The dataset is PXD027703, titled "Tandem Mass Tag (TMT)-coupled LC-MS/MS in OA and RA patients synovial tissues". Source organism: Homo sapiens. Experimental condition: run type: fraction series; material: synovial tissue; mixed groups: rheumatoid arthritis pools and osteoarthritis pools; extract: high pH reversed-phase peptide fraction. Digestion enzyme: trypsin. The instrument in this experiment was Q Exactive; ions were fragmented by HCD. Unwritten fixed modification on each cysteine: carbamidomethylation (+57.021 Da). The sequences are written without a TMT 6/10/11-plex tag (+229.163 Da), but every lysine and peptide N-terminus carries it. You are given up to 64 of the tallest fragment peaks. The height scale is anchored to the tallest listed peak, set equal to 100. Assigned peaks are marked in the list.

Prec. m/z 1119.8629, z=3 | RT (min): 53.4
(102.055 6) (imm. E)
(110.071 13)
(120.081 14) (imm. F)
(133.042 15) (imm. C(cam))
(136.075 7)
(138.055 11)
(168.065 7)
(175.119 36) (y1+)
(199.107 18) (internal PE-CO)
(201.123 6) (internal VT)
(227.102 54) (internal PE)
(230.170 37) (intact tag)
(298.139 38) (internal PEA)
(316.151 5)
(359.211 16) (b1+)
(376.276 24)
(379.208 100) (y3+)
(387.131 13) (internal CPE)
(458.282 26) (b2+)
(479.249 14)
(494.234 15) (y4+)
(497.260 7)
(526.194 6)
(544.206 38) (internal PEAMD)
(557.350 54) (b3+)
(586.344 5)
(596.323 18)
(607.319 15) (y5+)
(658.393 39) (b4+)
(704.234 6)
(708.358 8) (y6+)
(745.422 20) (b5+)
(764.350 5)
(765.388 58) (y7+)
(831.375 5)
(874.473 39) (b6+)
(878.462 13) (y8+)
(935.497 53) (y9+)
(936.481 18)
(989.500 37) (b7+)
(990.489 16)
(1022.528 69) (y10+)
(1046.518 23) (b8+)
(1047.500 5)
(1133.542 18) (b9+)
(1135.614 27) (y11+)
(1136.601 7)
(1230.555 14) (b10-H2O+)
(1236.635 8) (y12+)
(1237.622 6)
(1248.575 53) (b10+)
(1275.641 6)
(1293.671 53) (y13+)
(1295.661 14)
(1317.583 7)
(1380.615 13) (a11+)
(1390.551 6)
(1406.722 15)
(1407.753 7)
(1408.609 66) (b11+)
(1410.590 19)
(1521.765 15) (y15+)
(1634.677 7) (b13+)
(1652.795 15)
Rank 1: EVVTSEDGSDCPEAMDLGTLSGIGTLDGFR (very strong, 99%)
Calculated mass: 3356.5591 Da
Precursor mass error: +2.3 ppm
Cleavages seen: 25 of 29
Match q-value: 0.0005
From protein: Fibrinogen alpha chain (FGA, P02671)
Position in protein: 481-510
Residues whose order the peaks leave open: P12-E13, A14-M15, D16-L17, G28-F29